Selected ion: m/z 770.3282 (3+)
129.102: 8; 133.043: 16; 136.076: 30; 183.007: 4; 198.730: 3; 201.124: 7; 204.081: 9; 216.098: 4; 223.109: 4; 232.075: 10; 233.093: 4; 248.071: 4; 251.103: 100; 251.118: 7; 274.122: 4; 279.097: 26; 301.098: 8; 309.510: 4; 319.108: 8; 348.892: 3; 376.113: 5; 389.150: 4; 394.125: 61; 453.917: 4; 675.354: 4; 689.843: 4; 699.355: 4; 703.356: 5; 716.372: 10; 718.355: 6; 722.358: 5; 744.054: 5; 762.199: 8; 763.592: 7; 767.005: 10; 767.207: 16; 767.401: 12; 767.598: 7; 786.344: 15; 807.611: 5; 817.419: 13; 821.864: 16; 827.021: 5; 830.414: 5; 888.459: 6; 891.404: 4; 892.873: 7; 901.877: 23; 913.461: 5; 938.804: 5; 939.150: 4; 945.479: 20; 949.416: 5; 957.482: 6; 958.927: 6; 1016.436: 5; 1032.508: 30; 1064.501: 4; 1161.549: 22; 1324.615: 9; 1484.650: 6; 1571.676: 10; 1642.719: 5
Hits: {"DYDLC[Carbamidomethyl]ASC[Carbamidomethyl]YESGATTTRHTT": "90%"}
Molecular formula: C93H141N27O38S2; Monoisotopic mass: 2307.9372 Da; Share of listed intensity explained: 71%; Cleavages seen: 13 of 19; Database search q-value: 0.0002
Fragment matches: a2 (251.103); b3 (394.125); y10 (1032.508); Imm-Y (136.076); b2 (279.097); y16++ (901.877); y11 (1161.549); y9 (945.479); Imm-C(cam) (133.043); y15++ (821.864); y14++ (786.344); y7 (817.419); y6 (716.372); C[Carbamidomethyl]A internal (232.075); y14 (1571.676); y12 (1324.615); C[Carbamidomethyl]A-CO internal (204.081); C[Carbamidomethyl]AS internal (319.108); C[Carbamidomethyl]AS-H2O internal (301.098); y16-H2O++ (892.873); y13 (1484.650); y8 (888.459); b3-H2O (376.113); y15 (1642.719); y17-H2O++ (949.416); SGA internal (216.098); LC[Carbamidomethyl] internal (274.122); DLC[Carbamidomethyl] internal (389.150); SC[Carbamidomethyl] internal (248.071)

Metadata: The proteins underwent Asp-N digestion. Instrument used: Orbitrap Exploris 480. Fragmentation used: HCD.